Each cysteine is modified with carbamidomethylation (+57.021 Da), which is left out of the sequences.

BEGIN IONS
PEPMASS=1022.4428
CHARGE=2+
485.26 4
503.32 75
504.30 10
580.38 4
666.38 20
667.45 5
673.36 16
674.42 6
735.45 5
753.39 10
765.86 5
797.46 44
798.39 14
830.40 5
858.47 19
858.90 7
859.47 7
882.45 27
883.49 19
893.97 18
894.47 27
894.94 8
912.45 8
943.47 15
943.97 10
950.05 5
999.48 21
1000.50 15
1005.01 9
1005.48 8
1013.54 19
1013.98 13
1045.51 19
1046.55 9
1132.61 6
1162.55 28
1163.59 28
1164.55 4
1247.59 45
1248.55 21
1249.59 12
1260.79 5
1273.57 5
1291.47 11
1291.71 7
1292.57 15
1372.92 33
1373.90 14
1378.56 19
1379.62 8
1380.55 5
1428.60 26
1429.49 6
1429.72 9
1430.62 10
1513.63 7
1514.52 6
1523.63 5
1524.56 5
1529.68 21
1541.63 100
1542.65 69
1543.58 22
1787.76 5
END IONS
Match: SAVAGETHEYSDMYPGMAK, probability 99%
PTMs: none | Monoisotopic mass: 2042.8714 Da | Mass error: -0.2 ppm | From protein: Rubrerythrin (BAE27_10425, A0A1E7Z0M3) | Location: 84-102 | Protein's organism: Acidithiobacillus caldus
Annotation: 485.26 y5-H2O, 503.32 y5, 504.30 y5 13C, 666.38 y6, 667.45 y6 13C, 735.45 b8-H2O, 753.39 b8, 797.46 y7, 798.39 y7 13C, 858.47 y15 2+, 882.45 b9, 883.49 b9 13C, 893.97 y16 2+, 894.47 y8-H2O, 912.45 y8, 943.47 y17 2+, 999.48 y9, 1000.50 y9 13C, 1013.54 precursor-H2O 2+, 1045.51 b10, 1046.55 b10 13C, 1132.61 b11, 1162.55 y10, 1247.59 b12, 1248.55 b12 13C, 1273.57 y11-H2O, 1291.47 y11, 1378.56 b13, 1379.62 b13 13C, 1428.60 y12, 1429.49 y12 13C, 1513.63 a14, 1523.63 b14-H2O, 1529.68 y13, 1541.63 b14, 1542.65 b14 13C

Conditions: In terms of species, the sample is from Acidithiobacillus caldus. Recorded for this sample: material: planktonic cells. Protein cleavage by trypsin. The instrument was LTQ Orbitrap Elite. MS2 resolution: low (0.5 m/z tolerance).